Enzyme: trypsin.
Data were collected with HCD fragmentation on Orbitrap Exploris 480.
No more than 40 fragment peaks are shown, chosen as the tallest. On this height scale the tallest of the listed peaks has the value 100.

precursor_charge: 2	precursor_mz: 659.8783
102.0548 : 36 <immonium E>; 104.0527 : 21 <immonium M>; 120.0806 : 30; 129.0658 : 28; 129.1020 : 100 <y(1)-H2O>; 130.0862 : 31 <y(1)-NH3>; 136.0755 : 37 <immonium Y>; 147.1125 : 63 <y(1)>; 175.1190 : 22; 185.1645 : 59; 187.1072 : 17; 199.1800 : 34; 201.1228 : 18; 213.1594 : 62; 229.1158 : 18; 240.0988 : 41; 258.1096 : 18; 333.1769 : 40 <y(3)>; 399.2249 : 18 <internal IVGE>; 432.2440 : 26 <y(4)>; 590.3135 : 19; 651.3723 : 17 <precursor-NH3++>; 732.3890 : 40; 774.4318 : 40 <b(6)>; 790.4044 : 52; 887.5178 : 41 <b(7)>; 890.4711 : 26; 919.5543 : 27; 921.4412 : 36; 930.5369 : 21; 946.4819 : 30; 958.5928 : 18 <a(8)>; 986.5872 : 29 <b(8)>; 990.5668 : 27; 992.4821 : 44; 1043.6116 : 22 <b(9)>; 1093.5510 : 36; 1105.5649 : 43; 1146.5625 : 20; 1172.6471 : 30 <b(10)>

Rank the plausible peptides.
RIPYMLIVGEK
Confidence: 0.99
Probable co-eluting peptide: VSEM(+15.99)IDKLVDVAAAEKDK (3+, m/z 659.68): b(2) 187.1072, y(5) 590.3135, y(7) 732.3890, y(9) 946.4819, b(10) 1146.5625